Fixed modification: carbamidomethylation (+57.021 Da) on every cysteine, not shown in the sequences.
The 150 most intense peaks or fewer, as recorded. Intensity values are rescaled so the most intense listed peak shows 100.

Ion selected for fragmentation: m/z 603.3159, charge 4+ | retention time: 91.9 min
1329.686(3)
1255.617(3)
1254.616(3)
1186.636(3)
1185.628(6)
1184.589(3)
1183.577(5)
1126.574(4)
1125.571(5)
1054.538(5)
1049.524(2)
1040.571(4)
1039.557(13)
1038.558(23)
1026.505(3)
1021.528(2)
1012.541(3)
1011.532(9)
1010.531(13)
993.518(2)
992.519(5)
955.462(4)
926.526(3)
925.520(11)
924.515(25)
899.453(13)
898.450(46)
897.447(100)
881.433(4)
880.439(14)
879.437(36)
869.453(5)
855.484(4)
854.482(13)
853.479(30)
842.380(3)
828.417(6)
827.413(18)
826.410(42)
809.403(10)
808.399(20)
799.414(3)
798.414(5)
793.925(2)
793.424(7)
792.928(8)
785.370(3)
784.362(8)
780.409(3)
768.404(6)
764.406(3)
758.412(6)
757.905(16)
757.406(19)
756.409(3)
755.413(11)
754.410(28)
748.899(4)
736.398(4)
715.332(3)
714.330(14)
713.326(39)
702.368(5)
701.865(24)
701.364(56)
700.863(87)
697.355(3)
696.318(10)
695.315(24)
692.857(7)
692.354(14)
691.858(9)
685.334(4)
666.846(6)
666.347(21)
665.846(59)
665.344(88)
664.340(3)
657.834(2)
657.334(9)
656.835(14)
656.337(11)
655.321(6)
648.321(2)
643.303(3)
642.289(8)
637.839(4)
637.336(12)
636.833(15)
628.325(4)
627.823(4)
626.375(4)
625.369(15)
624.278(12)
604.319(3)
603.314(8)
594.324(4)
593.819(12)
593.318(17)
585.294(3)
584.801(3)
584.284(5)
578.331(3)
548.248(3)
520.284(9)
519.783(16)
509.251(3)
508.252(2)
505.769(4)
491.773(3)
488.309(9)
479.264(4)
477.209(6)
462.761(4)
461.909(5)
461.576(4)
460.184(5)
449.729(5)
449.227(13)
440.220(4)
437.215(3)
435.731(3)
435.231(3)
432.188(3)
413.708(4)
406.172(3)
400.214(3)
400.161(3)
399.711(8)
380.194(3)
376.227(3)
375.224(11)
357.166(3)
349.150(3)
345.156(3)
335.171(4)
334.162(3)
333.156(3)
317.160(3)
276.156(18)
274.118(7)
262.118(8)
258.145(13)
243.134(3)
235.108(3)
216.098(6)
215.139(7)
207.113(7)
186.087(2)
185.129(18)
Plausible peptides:
- EIFHDALALAGSFNAVEHLVEK (99%)
PTMs: none | Elemental formula: C110H168N28O33 | Bonds covered: 17 of 21 | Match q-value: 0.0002 | Species: Pristionchus pacificus
What each peak is: 276.156 is y2, 375.224 is y3, 488.309 is y4, 625.369 is y5, 754.410 is y6, 853.479 is y7, 924.515 is y8, 462.761 is y8^2, 1038.558 is y9, 519.783 is y9^2, 1185.628 is y10, 593.318 is y10^2, 636.833 is y11^2, 1329.686 is y12, 665.344 is y12^2, 700.863 is y13^2, 757.406 is y14^2, 792.928 is y15^2, 243.134 is b2, 642.289 is b5, 713.326 is b6, 357.166 is b6^2, 826.410 is b7, 413.708 is b7^2, 897.447 is b8, 449.227 is b8^2, 1010.531 is b9, 505.769 is b9^2, 258.145 is y2-H2O, 736.398 is y6-H2O, 1021.528 is y9-NH3, 584.801 is y10-NH3^2, 627.823 is y11-H2O^2, 628.325 is y11-NH3^2, 656.337 is y12-H2O^2, 656.835 is y12-NH3^2, 691.858 is y13-H2O^2, 692.354 is y13-NH3^2, 748.899 is y14-NH3^2, 509.251 is b4-H2O, 624.278 is b5-H2O, 695.315 is b6-H2O, 808.399 is b7-H2O, 879.437 is b8-H2O, 440.220 is b8-H2O^2, 992.519 is b9-H2O, 215.139 is a2, 685.334 is a6, 798.414 is a7, 869.453 is a8, 603.314 is parent^4, 185.129 is int(AL), 186.087 is int(NA), 207.113 is int(SF-CO), 216.098 is int(AGS), 235.108 is int(SF), 262.118 is int(FN), 333.156 is int(FNA), 349.150 is int(SFN), 380.194 is int(EHL), 400.161 is int(FHD), 406.172 is int(GSFN), 437.215 is int(HDAL), 479.264 is int(VEHL), 376.227 is y3 iso1, 449.729 is b8^2 iso1, 520.284 is y9^2 iso1, 593.819 is y10^2 iso1, 594.324 is y10^2 iso2, 626.375 is y5 iso1, 637.336 is y11^2 iso1, 637.839 is y11^2 iso2, 657.334 is y12-NH3^2 iso1, 657.834 is y12-NH3^2 iso2, 665.846 is y12^2 iso1, 666.347 is y12^2 iso2, 666.846 is y12^2 iso3, 692.857 is y13-NH3^2 iso1, 696.318 is b6-H2O iso1, 701.364 is y13^2 iso1, 701.865 is y13^2 iso2, 702.368 is y13^2 iso3, 714.330 is b6 iso1, 715.332 is b6 iso2, 755.413 is y6 iso1, 757.905 is y14^2 iso1, 758.412 is y14^2 iso2, 793.424 is y15^2 iso1, 793.925 is y15^2 iso2, 799.414 is a7 iso1, 809.403 is b7-H2O iso1, 827.413 is b7 iso1, 828.417 is b7 iso2, 854.482 is y7 iso1, 855.484 is y7 iso2, 880.439 is b8-H2O iso1, 898.450 is b8 iso1, 899.453 is b8 iso2, 925.520 is y8 iso1, 926.526 is y8 iso2, 993.518 is b9-H2O iso1, 1011.532 is b9 iso1, 1012.541 is b9 iso2, 1039.557 is y9 iso1, 1186.636 is y10 iso1

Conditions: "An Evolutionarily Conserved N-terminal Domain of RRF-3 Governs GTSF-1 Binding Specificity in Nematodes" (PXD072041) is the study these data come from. Species listed for the study: Caenorhabditis briggsae and Pristionchus pacificus. The digestion used trypsin. The fragmentation method was HCD, and the measurements were made on Q Exactive Plus.